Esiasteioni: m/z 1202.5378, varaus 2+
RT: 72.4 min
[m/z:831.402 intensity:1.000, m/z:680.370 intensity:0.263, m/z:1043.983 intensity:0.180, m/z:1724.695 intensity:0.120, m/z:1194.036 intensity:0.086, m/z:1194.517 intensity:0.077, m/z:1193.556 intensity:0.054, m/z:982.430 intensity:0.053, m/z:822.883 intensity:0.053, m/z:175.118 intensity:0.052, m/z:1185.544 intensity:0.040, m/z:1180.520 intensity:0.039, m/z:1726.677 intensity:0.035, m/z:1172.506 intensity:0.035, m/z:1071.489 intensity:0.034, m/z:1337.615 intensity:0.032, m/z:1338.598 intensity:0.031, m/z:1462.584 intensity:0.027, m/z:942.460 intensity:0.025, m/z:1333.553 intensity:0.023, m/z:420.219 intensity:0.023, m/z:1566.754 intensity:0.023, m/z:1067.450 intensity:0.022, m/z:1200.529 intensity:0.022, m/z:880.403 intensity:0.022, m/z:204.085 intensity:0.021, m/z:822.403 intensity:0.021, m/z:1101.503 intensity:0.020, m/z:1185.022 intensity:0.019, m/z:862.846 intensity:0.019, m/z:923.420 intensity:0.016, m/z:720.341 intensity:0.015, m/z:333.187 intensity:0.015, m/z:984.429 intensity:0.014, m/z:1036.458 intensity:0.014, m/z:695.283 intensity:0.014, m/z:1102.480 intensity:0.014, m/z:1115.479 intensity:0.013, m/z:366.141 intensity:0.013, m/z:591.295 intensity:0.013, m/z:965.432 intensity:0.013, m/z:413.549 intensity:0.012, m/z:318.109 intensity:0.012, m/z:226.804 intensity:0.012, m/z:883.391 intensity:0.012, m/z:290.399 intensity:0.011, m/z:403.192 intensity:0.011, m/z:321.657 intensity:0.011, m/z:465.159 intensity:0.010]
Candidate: AMDFYDPARHEEFDFISGTR
Estimated confidence: very strong
Molecular formula: C107H150N28O34S
Precursor error: +0.9 ppm
Matched intensity: 78%
Bond coverage: 11 of 19
Neutral mass: 2403.061 Da
Residues the ladder does not order: A1-M2, F4-D6, P7-R9, F13-D14, F15-I16, G18-T19
Peaks accounted for:
831.402 → y14²⁺
680.370 → y6
1043.983 → y17²⁺
1724.695 → b14
1194.036 → precursor-NH3²⁺
822.883 → y14-NH3²⁺
175.118 → y1
1337.615 → y11
1462.584 → b12
942.460 → y8
1333.553 → b11
420.219 → y4
1067.450 → b9
1200.529 → y10
880.403 → y15-NH3²⁺
822.403 → y14-H2O²⁺
1101.503 → y18²⁺
862.846 → b14²⁺
720.341 → internal PARHEE
333.187 → y3
984.429 → b16-NH3²⁺
1036.458 → b17²⁺
1115.479 → b19²⁺
591.295 → internal PARHE
318.109 → b3
403.192 → y4-NH3

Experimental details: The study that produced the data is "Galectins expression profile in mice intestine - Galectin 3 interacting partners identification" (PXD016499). The sample was taken from Mus musculus. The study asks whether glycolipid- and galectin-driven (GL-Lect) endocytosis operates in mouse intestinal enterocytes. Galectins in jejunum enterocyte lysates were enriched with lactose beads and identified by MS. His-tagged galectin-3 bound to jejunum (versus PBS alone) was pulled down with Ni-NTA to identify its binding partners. Recorded for this sample: strain: C57BL/6; material: jejunum enterocytes. The peptides result from digestion with trypsin. The fragmentation method was HCD.